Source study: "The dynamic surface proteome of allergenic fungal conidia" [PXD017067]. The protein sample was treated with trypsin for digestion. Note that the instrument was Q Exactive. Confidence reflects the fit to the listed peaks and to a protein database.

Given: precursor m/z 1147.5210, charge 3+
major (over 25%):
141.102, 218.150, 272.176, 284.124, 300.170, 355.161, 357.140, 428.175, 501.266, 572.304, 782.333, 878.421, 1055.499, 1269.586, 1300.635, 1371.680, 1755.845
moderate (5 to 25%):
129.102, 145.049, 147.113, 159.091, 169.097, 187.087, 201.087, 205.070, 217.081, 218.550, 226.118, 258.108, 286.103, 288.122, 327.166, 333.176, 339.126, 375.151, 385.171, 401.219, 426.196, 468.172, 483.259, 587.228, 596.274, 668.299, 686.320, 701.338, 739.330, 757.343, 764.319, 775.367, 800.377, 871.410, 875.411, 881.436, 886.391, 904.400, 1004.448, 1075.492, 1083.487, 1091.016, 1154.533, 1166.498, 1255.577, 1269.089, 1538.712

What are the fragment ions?
y1 (147.11); y2 (218.15); y3 (333.18); y5 (501.27); y6 (572.30); y7 (701.34); y9 (875.41); y10 (1004.45); y11 (1075.49); y13 (1300.64); y14 (1371.68); y18 (1755.85); y18(2+) (878.42); y22(2+) (1055.50); y23(2+) (1091.02); y27(2+) (1269.09); b2 (300.17); b3 (401.22); b7 (775.37); b8 (904.40); y1-H2O (129.10); y5-H2O (483.26); b6-H2O (686.32); b7-H2O (757.34); b8-H2O (886.39); a2 (272.18); int(AP-CO) (141.10); int(AP) (169.10); int(EA) (201.09); int(SE) (217.08); int(PAG) (226.12); int(AGE) (258.11); int(DAP) (284.12); int(DAPA) (355.16); int(PSGD) (357.14); int(SSEA) (375.15); int(AEPS) (385.17); int(PSGDA) (428.18); imm. W (159.09); y27(2+) M+1 (1269.59)

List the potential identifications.
1) LWTSSEAEPSGDAPAGEPATDAPKAESSEAPADAK | very strong, 99%

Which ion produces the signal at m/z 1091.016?
m/z: 1091.016 | Ion: y23(2+) | Description: the last 23 residues (APAGEPATDAPKAESSEAPADAK), charge 2+

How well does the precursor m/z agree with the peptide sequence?
Compared with the calculated m/z (1147.5253), the error amounts to -3.7 ppm.

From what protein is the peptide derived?
14-3-3 protein (AA0117_g9340, A0A177D869, Alternaria alternata), residues 229 to 263.